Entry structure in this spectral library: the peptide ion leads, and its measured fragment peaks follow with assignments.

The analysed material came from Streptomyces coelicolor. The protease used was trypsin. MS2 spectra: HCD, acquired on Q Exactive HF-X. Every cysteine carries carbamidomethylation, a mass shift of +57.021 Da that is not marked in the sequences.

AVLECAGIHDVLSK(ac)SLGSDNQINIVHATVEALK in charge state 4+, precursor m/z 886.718
110.071 13 imm(H)
120.081 10
126.091 100 imm(K(ac)-17)
129.102 26 y1-18
130.087 11 y1-17
136.075 10
143.118 92 a2
147.113 27 y1
159.091 10
163.112 12
171.113 87 b2
173.128 13 internal-LS-28
175.119 20
201.123 12 internal-LS
212.139 12
215.138 10 internal-LE-28
228.133 7 internal-IN
239.176 9
240.134 26 internal-SK(ac)-18
243.107 7 internal-NQ
243.133 19 internal-LE
258.144 31 internal-SK(ac)
260.196 14 y2
274.186 7
284.196 27 b3
300.154 7 internal-VEA
313.188 11
327.166 26 internal-SK(ac)S-18
331.232 19 y3
345.175 17 internal-SK(ac)S
353.217 12
413.239 9 b4
440.250 10
460.274 14 y4
485.161 8
502.186 8
569.291 8
587.355 9
597.842 7 y11^2
615.280 8
654.384 9 y12^2
658.391 20
660.395 18 y6
717.855 7
722.388 8
731.433 24 y7
753.348 9
771.474 29
775.437 13 y14^2
786.418 26
803.415 9 b15-17^2
813.404 7
821.442 7
832.950 13 y15^2
833.462 10
835.412 7
835.913 9
865.437 9
866.420 10
868.493 54 y8
870.539 10
876.471 21 y16^2
878.437 10
880.400 7
881.408 7
896.464 15 y17-17^2
904.978 82 y17^2
925.406 7
925.907 13
928.534 10
952.492 8
961.516 28 y18^2
967.560 41 y9
969.545 8
971.596 17
995.462 18
996.501 14
997.027 8
1005.037 32 y19^2
1015.988 7
1042.629 8
1048.563 7
1066.490 17 b10
1080.650 13 y10
1081.609 10
1082.539 7
1090.576 7
1108.547 12
1125.585 13
1133.597 7 y21^2
1165.564 30 b11
1173.074 7
1173.581 12
1194.684 42 y11
1278.650 33 b12
1307.774 15 y12
1347.682 10 b13-18
1364.698 10
1365.692 17 b13
1382.710 11
Chance of being right: 0.99

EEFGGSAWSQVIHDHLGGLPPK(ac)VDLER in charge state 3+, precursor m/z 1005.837
101.071 9 imm(Q)
102.055 16 a1
110.072 20 imm(H)
115.087 5
120.081 49 imm(F)
126.091 19 imm(K(ac)-17)
127.086 6
129.102 13
130.066 9
136.075 12
147.113 10
159.091 14 imm(W)
175.119 26 y1
185.164 6
187.071 7
187.143 9
201.086 9
213.086 8
215.138 6
226.118 8
231.095 19 a2
241.081 13 b2-18
249.124 9 internal-EF-28
253.091 5 internal-HD
258.144 6
259.091 40 b2
272.123 6
277.117 7 internal-EF
388.148 11 b3-18
388.254 8
402.174 6 internal-WSQ
417.244 19 y3
445.169 8 b4-18
459.292 6
498.279 59 y8^2
502.188 9 b5-18
532.266 6 y4
571.210 10
589.235 6 b6-18
642.253 8
660.267 6 b7-18
713.338 7
730.359 7
736.909 5 y13^2
759.437 6
780.397 5
784.376 5
796.391 5
812.415 9
862.965 11 y15^2
863.462 13 y15^2+i
863.953 6
883.426 5
898.500 14 y7
907.454 5
908.455 6
919.509 10 y16^2
919.993 7
920.481 10
925.489 8
926.480 9
931.475 13
945.435 6 b18-18^2
954.431 6 b18^2
969.027 6 y17^2
969.517 8
984.988 6
988.464 7
995.551 100 y8
997.976 8
1000.488 7
1002.506 9
1024.526 7
1025.052 6
1033.546 6
1070.530 5
1076.579 23 y19^2
1105.530 7
1132.549 5
1149.533 6
1155.639 10
1157.605 7
1161.566 5
1165.645 7 y10
1169.623 24 y20^2
1171.088 9
1205.151 12 y21^2
1205.625 20
1206.593 8
1222.678 33 y11
1248.638 7 y22^2
1277.152 6 y23^2
1277.677 13
1305.675 11 y24^2
1306.175 22 y24^2+i
1335.792 9
1343.677 6
1379.188 6 y25^2
1379.710 11
1472.821 9 y13
Chance of being right: 0.99